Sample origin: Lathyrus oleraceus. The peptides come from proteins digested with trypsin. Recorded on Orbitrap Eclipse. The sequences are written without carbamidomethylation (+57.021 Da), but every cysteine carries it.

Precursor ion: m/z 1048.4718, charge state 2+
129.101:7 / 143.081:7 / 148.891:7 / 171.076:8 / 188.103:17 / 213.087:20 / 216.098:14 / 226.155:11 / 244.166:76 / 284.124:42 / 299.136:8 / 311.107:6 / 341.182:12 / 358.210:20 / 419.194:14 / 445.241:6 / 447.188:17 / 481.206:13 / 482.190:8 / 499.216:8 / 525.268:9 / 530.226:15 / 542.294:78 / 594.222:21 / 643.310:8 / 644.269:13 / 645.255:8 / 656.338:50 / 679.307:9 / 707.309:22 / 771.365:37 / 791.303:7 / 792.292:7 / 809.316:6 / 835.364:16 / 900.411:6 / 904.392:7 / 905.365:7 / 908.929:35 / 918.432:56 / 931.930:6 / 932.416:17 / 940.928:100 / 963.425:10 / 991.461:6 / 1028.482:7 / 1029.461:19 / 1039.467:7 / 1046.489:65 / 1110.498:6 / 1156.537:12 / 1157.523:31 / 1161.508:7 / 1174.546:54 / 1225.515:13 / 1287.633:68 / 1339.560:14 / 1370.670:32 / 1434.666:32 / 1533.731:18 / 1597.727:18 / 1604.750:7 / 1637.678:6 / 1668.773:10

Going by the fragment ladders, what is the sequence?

The neutral mass calculated from the precursor m/z 1048.4718 and charge 2+ is 2094.929 Da.

y ladder as read from the C-terminus, with water plus a proton (19.018) as the base:
y2 244.166: +225.148 = a gap that may be K + P (this step gives no order)
y3 358.210: +114.044 = N
y4 445.241: +87.031 = S
y5 542.294: +97.053 = P
y6 656.338: +114.044 = N
y7 771.365: +115.027 = D
y8 918.432: +147.067 = F
y9 1046.489: +128.057 = Q
y10 1174.546: +128.057 = Q
y11 1287.633: +113.087 = L/I
y12 1434.666: +147.033 = M(+15.99)
y13 1597.727: +163.061 = Y
y14 1668.773: +71.046 = A
Subtracting the last y ion from MH+: 427.16 = a stretch that the mass alone does not identify

From a start of one proton (1.007), the b ions read from the N-terminal end:
b2 216.098: +215.091 = a gap that may be N + T, or Q + S (this step gives no order)
b(n) 499.216: +283.118 = a gap that may be P + W (this step gives no order)
b(n) 809.316: +310.100 = a gap that may be M(+15.99) + Y (this step gives no order)

Given the precursor mass, the b ion at 216.098 and the y ion at 1668.773 break bonds that are 212.07 apart: a gap that may be D + P (this step gives no order)

What the steps support is (215.091 Da)(212.07 Da)AYM[Oxidation]LQQFDNPSN(225.148 Da); they leave the rest open. L stands for leucine or isoleucine, which have the same mass.

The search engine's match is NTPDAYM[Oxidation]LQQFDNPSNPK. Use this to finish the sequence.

The gap of 215.091 is NT, calculated 215.091.
The gap of 212.07 is PD, calculated 212.080.
The gap of 225.148 is PK, calculated 225.148.
The peptide's calculated mass is 2094.932 Da.

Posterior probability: 0.99
Identified fragments:
129.101 y1-H2O
188.103 a2
213.087 internal PD
216.098 b2
226.155 y2-H2O
244.166 y2
284.124 internal PDA
299.136 internal NPS
311.107 internal YM[Oxidation]
341.182 y3-NH3
358.210 y3
445.241 y4
447.188 internal PDAY
481.206 b5-H2O
482.190 b5-NH3
499.216 b5
525.268 y5-NH3
542.294 y5
594.222 internal PDAYM[Oxidation]
644.269 b6-H2O
645.255 b6-NH3
656.338 y6
707.309 internal PDAYM[Oxidation]L
771.365 y7
791.303 b7-H2O
792.292 b7-NH3
809.316 b7
904.392 b8-H2O
905.365 b8-NH3
908.929 y16-CH4SO^2
918.432 y8
931.930 y16-H2O^2
932.416 y16-NH3^2
940.928 y16^2
991.461 y17^2
1028.482 y9-H2O
1029.461 y9-NH3
1039.467 precursor-H2O^2
1046.489 y9
1156.537 y10-H2O
1157.523 y10-NH3
1174.546 y10
1287.633 y11
1370.670 y12-CH4SO
1434.666 y12
1533.731 y13-CH4SO
1597.727 y13
1668.773 y14